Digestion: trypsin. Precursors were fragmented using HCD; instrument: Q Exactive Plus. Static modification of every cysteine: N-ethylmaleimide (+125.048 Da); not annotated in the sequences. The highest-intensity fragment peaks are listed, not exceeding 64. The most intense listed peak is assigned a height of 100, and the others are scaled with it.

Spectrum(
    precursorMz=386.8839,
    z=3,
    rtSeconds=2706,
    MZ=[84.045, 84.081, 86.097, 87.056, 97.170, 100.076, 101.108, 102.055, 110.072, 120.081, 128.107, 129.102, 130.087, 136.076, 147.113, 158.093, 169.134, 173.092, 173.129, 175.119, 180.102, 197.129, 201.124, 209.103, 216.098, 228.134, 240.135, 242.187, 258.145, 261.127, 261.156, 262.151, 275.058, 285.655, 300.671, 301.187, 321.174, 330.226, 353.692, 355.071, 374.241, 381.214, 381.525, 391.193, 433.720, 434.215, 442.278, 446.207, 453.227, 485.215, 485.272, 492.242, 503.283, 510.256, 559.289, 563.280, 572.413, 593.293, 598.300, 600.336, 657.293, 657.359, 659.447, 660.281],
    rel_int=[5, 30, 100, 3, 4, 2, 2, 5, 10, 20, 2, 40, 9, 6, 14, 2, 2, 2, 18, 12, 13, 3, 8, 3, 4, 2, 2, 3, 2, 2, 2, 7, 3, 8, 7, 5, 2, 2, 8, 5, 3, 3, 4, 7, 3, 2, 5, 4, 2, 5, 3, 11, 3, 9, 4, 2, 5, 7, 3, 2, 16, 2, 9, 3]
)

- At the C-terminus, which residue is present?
  That is lysine (K).

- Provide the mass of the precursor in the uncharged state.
  The expression (m/z − 1.00728) × 3 evaluates to 1157.630 Da.

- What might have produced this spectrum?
  SIKETPELNK
ID confidence: firm

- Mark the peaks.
  84.045 is imm(E-H2O), 84.081 is imm(K-NH3), 86.097 is imm(L/I), 87.056 is imm(N), 101.108 is imm(K), 102.055 is imm(E), 129.102 is y1-H2O+, 130.087 is y1-NH3+, 147.113 is y1+, 173.129 is a2+, 201.124 is b2+, 261.156 is y2+, 300.671 is y5++, 374.241 is y3+, 485.272 is y4-H2O+, 503.283 is y4+, 600.336 is y5+
Likely also present: FAHEIATESR, 3+, precursor 387.53. Ions: 175.119 is y1+, 262.151 is y2+, 391.193 is y3+, 485.215 is b4+, 492.242 is y4+, 563.280 is y5+, 598.300 is b5+